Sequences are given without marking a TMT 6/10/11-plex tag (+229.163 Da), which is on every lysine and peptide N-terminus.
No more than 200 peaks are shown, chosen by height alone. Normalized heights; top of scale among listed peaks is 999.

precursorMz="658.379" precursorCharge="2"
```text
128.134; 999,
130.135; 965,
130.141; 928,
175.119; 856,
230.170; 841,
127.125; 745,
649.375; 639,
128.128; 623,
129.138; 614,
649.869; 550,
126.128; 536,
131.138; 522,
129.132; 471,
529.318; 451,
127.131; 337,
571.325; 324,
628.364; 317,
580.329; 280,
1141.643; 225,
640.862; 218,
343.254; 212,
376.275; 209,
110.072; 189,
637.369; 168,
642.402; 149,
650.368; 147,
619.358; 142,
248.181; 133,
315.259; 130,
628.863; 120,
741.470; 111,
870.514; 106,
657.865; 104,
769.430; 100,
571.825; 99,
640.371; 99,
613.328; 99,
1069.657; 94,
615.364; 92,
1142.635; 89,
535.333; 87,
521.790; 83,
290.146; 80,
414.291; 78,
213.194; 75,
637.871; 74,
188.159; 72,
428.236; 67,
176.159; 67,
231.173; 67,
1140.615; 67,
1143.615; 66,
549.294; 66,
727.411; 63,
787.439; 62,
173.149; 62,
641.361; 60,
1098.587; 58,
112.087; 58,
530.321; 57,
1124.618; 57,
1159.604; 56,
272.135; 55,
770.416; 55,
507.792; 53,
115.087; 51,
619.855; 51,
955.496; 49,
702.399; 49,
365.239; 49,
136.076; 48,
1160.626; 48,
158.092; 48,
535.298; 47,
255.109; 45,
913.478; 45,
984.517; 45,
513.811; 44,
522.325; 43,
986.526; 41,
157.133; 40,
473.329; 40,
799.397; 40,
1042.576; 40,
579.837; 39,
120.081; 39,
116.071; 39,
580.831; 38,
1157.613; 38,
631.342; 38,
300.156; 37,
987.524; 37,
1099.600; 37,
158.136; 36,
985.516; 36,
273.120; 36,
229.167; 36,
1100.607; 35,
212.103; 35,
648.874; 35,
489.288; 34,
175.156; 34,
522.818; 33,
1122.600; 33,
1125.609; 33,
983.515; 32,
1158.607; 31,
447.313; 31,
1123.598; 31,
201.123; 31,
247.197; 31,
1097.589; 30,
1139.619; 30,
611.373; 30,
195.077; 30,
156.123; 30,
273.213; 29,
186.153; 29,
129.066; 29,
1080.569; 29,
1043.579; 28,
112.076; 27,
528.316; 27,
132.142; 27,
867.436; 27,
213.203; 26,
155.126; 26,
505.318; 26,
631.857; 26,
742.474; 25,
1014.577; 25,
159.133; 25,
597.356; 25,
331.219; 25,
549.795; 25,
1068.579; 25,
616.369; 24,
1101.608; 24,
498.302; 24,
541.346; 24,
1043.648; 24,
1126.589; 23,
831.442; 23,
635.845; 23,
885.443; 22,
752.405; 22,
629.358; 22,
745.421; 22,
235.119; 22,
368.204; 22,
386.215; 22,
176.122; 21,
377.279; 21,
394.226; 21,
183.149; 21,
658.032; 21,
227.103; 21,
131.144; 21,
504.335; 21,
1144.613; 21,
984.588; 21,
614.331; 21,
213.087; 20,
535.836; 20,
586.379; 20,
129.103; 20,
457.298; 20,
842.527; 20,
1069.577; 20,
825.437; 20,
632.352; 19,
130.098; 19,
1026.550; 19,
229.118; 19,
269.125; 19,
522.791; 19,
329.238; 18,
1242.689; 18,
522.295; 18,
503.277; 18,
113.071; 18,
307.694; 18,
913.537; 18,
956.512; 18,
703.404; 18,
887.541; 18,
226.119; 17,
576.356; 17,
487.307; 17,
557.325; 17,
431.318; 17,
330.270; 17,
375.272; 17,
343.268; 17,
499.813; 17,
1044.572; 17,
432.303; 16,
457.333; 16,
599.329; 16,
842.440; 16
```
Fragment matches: 175.119 = y1, 290.146 = y2, 787.439 = y6, 394.226 = y6(2+), 343.254 = b1, 414.291 = b2, 529.318 = b3, 642.402 = b4, 741.470 = b5, 870.514 = b6, 513.811 = b7(2+), 1141.643 = b8, 571.325 = b8(2+), 158.092 = y1-NH3, 272.135 = y2-H2O, 273.120 = y2-NH3, 428.236 = y3-H2O, 769.430 = y6-H2O, 770.416 = y6-NH3, 885.443 = y7-NH3, 955.496 = y8-H2O, 1124.618 = b8-NH3, 315.259 = a1, 649.375 = precursor-H2O(2+), 201.123 = internal-DL-CO, 229.118 = internal-DL, 300.156 = internal-ADL, 498.302 = internal-LVER, 112.087 = immonium R-NH3, 230.170 = whole tag, 126.128 = reporter, 127.125 = reporter, 127.131 = reporter, 128.128 = reporter, 128.134 = reporter, 129.132 = reporter, 129.138 = reporter, 130.135 = reporter, 130.141 = reporter, 131.138 = reporter, 131.144 = reporter, 132.142 = reporter isotope, 176.122 = y1 isotope, 231.173 = whole tag isotope, 530.321 = b3 isotope, 571.825 = b8(2+) isotope, 742.474 = b5 isotope
Rank 1: LADLVERDR (prob. 99%)
Modifications: only the fixed ones
Theoretical neutral mass: 1314.7459 Da
Matched intensity: 62%
Cleavages seen: 8 of 8

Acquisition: The sample was prepared from Equus caballus. Conditions of this sample: strain: Warmblood; material: gluteus medius muscle; mixed groups: myofibrillar myopathy and control horses in one TMT10 set; extract: RIPA buffer protein extract, tryptic peptides. Protein digestion was performed with trypsin. The experiment used Q Exactive HF as its mass spectrometer.